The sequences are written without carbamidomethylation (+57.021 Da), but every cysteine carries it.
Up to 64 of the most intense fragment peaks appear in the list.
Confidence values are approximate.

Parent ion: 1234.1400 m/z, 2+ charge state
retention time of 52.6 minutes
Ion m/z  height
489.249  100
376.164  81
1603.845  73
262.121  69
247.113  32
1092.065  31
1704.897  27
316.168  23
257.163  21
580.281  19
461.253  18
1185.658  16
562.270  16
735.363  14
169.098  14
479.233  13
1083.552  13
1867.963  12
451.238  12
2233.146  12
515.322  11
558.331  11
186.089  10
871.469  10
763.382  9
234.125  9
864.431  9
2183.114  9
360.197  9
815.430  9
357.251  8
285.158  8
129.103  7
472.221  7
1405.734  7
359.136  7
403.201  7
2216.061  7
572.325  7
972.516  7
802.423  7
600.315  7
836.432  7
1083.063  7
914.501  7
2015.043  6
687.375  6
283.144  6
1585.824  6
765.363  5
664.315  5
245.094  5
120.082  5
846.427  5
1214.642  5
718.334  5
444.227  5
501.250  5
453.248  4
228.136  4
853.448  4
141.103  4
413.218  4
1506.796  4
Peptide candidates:
1. GAGVPAFYTPTGYGTLVQEGGSPIK [firm, 99%]
Mods: none; Molecular formula: C113H171N27O35; Calculated monoisotopic mass: 2466.2431 Da; Precursor mass error: +9.1 ppm; Share of listed intensity explained: 46%; Bonds covered: 14 of 24; Protein: Succinyl-CoA:3-ketoacid coenzyme A transferase 1, mitochondrial (OXCT1, P55809); Protein positions: 149-173; Organism: Homo sapiens; Neutral mass: 2466.265 Da
Annotated peaks: F immonium 120.08 | y1-H2O 129.10 | b3 186.09 | internal AGV 228.14 | a4 257.16 | b4 285.16 | internal PAF 316.17 | y3 357.25 | b6 453.25 | internal PAFY 479.23 | y6 558.33 | a7 572.33 | internal PAFYT 580.28 | b7 600.32 | y7 687.38 | b8 763.38 | y16^2 802.42 | y8 815.43 | a9 836.43 | b9-H2O 846.43 | b9 864.43 | y9 914.50 | y21-H2O^2 1083.06 | y21-NH3^2 1083.55 | y21^2 1092.07 | y12 1185.66 | y14 1405.73 | y15 1506.80 | y16-H2O 1585.82 | y16 1603.85 | y17 1704.90 | y18 1867.96 | y19 2015.04 | y21 2183.11

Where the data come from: Organism: Homo sapiens. The method of fragmentation was HCD.